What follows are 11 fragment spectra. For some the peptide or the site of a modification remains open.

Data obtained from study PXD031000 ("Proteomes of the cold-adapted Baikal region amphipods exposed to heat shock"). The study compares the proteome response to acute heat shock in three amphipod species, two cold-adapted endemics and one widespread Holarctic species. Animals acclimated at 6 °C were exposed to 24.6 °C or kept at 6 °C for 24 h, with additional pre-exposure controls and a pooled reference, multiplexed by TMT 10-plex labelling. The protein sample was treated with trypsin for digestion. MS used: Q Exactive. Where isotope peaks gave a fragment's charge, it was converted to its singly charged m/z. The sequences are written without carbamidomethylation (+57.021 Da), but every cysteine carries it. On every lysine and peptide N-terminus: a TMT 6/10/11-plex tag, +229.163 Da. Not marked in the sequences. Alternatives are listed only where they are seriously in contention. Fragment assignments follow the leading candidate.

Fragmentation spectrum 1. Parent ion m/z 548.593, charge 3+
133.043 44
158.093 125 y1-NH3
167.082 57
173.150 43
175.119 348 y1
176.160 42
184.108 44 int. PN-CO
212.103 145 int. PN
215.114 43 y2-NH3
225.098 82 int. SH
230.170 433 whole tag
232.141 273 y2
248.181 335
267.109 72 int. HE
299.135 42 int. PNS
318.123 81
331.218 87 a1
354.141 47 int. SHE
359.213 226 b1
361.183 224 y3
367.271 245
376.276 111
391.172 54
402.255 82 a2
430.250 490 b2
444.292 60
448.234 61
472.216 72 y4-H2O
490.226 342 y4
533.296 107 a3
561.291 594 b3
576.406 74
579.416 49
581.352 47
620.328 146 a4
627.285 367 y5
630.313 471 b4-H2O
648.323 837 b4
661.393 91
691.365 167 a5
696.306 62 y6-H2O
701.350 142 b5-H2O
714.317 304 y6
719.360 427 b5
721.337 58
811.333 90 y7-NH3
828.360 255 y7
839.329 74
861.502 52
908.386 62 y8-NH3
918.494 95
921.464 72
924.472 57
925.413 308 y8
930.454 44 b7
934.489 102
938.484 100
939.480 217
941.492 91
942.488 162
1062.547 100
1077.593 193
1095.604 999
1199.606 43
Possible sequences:
1. EAMSAPNSHEEGR (99%)

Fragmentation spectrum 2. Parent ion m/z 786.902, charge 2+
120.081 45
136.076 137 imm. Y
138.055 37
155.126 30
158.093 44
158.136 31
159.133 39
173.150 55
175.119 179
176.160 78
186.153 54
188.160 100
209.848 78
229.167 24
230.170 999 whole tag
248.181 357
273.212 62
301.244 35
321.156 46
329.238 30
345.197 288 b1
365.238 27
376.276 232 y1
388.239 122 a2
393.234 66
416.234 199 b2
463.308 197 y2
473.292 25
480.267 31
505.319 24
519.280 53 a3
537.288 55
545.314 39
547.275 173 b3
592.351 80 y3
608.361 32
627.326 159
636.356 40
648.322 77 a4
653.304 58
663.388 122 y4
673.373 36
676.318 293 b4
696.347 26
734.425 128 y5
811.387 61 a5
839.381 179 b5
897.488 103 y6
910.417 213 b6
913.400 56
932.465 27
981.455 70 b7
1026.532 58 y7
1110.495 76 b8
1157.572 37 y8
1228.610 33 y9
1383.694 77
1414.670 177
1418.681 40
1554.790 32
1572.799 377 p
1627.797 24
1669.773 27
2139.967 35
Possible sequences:
1. DAMEYAAESK (99%)

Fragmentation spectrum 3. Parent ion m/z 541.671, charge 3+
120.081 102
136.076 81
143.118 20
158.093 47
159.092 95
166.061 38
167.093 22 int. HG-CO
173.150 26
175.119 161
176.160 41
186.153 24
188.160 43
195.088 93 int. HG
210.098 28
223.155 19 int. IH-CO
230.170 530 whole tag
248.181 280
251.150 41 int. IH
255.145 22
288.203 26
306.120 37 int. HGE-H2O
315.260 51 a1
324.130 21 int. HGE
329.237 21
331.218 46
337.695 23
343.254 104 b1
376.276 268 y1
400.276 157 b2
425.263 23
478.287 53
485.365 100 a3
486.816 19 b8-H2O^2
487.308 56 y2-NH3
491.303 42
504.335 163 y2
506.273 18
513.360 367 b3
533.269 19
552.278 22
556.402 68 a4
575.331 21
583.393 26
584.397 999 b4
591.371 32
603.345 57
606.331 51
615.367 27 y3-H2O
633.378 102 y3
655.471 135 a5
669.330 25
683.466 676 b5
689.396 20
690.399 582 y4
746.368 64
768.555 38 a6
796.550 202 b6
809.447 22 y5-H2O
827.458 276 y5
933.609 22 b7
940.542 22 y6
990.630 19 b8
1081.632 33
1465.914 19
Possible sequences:
1. LGIAVIHGEQK (50%)
2. LGLAVIHGEQK (50%)
These differ only by I and L, which have the same mass.

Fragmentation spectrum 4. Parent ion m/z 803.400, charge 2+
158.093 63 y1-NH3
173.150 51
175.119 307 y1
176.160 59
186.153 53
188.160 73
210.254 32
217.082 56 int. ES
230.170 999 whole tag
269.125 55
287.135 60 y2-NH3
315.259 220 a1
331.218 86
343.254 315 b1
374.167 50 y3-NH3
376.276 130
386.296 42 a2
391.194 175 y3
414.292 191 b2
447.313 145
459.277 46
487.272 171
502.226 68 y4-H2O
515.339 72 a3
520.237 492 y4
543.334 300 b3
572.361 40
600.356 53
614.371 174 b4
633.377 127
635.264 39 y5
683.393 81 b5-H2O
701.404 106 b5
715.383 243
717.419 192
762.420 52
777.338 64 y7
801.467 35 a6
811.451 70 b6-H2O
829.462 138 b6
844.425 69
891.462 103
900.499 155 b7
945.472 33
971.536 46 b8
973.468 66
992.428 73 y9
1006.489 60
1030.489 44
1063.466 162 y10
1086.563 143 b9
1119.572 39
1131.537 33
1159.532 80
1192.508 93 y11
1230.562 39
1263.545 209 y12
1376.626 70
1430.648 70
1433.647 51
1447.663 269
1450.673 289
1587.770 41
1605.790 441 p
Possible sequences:
1. LAEASQAADESER (99%)

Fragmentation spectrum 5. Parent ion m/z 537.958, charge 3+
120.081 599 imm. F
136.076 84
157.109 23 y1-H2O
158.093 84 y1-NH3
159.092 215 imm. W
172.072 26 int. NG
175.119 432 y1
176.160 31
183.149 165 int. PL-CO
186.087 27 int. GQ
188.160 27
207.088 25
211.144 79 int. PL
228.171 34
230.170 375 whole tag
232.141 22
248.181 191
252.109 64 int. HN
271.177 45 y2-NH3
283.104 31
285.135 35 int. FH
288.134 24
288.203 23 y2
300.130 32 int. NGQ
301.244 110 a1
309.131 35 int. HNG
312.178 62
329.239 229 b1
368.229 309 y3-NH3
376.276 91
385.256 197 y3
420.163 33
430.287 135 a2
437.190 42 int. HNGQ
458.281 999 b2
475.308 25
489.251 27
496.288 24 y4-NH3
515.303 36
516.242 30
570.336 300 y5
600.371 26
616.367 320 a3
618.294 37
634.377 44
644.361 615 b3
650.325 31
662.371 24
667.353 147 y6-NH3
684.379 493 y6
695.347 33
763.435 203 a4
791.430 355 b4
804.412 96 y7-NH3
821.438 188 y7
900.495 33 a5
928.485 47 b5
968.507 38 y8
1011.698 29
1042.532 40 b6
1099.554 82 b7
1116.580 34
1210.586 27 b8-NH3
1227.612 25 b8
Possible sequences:
1. VEWFHNGQPLR (99%)

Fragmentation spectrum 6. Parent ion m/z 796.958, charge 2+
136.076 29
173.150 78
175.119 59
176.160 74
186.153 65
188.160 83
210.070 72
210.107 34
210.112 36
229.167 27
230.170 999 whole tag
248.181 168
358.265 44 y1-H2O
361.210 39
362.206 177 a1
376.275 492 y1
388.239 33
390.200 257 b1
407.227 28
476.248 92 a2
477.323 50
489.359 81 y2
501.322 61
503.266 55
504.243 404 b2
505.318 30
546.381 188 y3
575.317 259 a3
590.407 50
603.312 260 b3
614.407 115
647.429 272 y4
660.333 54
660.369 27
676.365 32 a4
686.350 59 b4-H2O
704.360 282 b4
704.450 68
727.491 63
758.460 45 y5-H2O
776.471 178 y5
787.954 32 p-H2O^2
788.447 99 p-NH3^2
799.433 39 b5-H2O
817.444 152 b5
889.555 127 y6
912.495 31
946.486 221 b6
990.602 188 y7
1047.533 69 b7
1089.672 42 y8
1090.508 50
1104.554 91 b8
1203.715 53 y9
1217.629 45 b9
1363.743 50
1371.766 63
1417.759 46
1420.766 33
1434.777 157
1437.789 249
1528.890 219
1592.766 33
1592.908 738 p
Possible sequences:
1. CNVTLETGLK (99%)

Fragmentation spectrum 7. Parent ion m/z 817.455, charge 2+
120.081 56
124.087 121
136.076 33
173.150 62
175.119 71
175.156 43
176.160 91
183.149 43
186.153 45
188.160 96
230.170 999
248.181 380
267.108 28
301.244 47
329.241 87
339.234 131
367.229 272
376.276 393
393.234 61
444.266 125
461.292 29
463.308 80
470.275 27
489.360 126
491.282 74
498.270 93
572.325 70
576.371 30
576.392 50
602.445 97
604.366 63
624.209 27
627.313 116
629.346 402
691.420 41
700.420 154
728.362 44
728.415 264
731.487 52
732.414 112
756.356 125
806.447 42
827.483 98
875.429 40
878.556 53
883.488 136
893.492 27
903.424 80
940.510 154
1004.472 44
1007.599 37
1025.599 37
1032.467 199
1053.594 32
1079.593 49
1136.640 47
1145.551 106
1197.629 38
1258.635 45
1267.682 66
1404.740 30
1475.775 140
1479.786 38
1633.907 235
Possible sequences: no confident match

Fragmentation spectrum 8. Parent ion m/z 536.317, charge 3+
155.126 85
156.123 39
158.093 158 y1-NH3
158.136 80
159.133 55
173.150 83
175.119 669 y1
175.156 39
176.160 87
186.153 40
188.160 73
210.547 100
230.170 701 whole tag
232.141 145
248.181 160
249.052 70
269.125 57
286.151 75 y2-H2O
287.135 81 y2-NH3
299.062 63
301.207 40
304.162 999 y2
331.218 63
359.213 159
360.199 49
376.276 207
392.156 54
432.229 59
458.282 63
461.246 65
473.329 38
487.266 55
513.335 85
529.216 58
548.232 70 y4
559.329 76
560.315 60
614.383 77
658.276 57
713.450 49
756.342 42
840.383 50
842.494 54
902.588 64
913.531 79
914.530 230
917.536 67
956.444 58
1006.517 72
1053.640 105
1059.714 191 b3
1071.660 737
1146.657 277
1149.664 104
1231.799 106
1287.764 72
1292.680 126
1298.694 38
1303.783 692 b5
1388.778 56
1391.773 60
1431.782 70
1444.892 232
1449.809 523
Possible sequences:
1. KKDEDER (25%)
2. something else (75%)

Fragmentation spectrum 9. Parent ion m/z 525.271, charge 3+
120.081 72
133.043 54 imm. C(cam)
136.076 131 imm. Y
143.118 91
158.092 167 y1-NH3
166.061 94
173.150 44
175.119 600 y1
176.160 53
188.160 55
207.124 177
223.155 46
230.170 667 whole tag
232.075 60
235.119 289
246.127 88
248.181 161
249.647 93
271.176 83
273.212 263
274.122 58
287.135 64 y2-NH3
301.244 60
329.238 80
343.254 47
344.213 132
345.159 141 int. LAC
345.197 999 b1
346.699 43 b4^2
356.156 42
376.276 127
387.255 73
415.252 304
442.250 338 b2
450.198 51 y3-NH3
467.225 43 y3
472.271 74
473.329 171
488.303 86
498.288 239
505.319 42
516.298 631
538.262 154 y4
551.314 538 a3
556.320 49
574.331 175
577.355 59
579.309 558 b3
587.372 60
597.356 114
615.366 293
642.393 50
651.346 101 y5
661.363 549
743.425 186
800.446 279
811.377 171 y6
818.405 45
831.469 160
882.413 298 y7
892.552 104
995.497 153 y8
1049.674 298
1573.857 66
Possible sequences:
1. DPHLACIAYER (99%)

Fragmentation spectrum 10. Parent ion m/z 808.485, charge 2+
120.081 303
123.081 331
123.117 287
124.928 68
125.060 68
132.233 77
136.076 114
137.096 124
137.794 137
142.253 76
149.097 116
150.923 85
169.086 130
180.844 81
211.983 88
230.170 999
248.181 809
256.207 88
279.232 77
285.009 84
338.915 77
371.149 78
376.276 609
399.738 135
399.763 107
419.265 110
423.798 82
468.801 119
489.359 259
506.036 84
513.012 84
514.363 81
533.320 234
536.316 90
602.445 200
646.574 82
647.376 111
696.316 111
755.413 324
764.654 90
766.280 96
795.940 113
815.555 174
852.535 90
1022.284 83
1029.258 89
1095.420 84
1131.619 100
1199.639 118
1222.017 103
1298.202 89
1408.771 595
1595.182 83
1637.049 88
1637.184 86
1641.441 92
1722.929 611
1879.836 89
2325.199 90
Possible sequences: no peptide assigned

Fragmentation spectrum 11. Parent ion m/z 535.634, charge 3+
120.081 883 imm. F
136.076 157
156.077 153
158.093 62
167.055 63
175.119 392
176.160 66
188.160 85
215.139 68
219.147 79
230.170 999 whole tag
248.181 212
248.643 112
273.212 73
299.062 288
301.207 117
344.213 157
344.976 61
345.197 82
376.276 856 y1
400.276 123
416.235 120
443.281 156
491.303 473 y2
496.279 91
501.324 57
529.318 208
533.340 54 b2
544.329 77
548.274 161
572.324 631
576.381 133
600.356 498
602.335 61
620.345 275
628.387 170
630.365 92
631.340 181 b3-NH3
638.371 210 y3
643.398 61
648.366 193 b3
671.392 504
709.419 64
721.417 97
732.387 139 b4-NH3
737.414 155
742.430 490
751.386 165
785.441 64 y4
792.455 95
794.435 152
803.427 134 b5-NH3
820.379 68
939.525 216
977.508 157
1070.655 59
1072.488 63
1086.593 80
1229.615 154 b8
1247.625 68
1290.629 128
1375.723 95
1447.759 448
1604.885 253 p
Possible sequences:
1. FRDTAFFDK (90%)